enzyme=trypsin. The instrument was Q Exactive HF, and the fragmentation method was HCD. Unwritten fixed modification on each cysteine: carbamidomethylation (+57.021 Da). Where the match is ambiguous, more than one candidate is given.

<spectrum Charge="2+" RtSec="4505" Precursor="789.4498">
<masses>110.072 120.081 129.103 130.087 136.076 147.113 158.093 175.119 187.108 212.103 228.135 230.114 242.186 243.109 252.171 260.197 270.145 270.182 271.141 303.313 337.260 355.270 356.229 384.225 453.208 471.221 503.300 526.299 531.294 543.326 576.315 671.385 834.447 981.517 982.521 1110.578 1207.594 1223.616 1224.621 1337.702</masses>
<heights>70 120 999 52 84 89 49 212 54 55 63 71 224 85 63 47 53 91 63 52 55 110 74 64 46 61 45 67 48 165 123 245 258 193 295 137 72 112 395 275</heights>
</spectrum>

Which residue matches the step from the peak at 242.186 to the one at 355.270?
For a gap of 113.084, the match is leucine or isoleucine (L/I), with residue mass 113.084.

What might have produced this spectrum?
LKINQFYGAPTAVR - very high, 99%

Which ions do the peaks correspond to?
| m/z | ion |
|---|---|
| 834.447 | y8 |
| 671.385 | y7 |
| 242.186 | b2 |
| 175.119 | y1 |
| 981.517 | y9 |
| 543.326 | y5 |
| 120.081 | imm. F |
| 1223.616 | y11 |
| 355.270 | b3 |
| 136.076 | imm. Y |
| 356.229 | internal-KIN |
| 526.299 | y5-NH3 |
| 337.260 | b3-H2O |
| 270.145 | internal-APT |
| 158.093 | y1-NH3 |

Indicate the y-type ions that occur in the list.
y1, y5, y7, y8, y9 and y11.

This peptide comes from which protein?
Acetyl-coenzyme A synthetase 2-like, mitochondrial (Acss1, Q99NB1), residues 372 to 385.

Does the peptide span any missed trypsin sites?
Yes: after K2 (1 in all).

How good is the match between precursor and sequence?
Expected m/z 789.4436; deviation +7.9 ppm.